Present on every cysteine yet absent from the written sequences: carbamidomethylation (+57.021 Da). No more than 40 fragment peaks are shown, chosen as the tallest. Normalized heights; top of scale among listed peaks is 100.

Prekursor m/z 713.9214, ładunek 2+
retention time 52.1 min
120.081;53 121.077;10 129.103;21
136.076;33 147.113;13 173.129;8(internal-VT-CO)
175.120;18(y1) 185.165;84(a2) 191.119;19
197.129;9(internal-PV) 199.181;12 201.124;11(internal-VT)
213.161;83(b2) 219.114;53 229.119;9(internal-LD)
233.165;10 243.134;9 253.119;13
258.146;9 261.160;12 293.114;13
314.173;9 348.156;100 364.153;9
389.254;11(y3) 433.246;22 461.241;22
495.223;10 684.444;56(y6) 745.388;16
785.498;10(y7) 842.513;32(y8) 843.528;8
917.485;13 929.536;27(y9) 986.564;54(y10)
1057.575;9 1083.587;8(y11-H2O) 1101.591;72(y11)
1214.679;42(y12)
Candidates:
1. VLLDGSGTPVVTLR, 99%
Modified residues: none
Formula: C63H111N17O20
Theoretical neutral mass: 1425.8191 Da
Precursor error: +6.4 ppm
Cleavages seen: 9 of 13
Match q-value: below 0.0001
Stretches of unproven order: V1-L2, P9-V11, T12-L13

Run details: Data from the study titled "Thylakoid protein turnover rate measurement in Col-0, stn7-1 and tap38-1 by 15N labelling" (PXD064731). The sample analysed here came from Arabidopsis thaliana. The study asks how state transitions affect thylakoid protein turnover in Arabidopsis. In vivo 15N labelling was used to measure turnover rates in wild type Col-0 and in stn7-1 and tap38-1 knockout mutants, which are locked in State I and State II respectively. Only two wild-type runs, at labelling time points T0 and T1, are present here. Sample conditions: strain: Col-0; genotype: wild type; treatment: 15N metabolic labelling. Digestion was done with trypsin. MS/MS on Orbitrap Exploris 240, fragmentation by HCD.